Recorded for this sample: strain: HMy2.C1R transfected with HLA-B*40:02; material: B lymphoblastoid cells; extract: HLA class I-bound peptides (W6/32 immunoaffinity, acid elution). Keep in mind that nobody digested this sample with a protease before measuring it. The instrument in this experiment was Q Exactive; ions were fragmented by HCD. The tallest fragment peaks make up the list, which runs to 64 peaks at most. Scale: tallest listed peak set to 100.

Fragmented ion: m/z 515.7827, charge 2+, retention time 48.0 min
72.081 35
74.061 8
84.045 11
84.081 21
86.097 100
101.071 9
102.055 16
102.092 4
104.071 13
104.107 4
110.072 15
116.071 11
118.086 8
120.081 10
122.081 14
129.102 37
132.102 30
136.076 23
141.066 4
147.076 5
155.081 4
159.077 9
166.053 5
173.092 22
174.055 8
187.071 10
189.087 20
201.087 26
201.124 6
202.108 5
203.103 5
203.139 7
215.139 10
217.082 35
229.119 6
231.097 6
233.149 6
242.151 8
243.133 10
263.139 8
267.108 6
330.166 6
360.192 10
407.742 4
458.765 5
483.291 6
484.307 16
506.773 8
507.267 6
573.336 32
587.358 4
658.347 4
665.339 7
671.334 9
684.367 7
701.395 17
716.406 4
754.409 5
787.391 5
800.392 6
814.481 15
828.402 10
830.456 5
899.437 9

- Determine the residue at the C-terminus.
  Valine, written V.

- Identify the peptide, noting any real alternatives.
  SELQGERIV
Probability: 98%

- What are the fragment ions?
  86.10 immonium L/I
217.08 b2
72.08 immonium V
573.34 y5
189.09 a2
701.40 y6
102.06 immonium E
814.48 y7
84.05 immonium E-H2O
101.07 immonium Q
506.77 prec-H2O^2
118.09 y1
684.37 y6-NH3
507.27 prec-NH3^2
800.39 b7
330.17 b3
407.74 y7^2

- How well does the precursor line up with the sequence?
  Calculation gives m/z 515.7800, hence an error of +5.2 ppm.

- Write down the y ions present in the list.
  y1, y5, y6 and y7.

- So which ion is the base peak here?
  m/z 86.097 corresponds to immonium L/I, i.e. the immonium ion of leucine or isoleucine.

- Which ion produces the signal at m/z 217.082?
  The signal at m/z 217.082 is annotated b2: the first 2 residues (SE), charge 1+.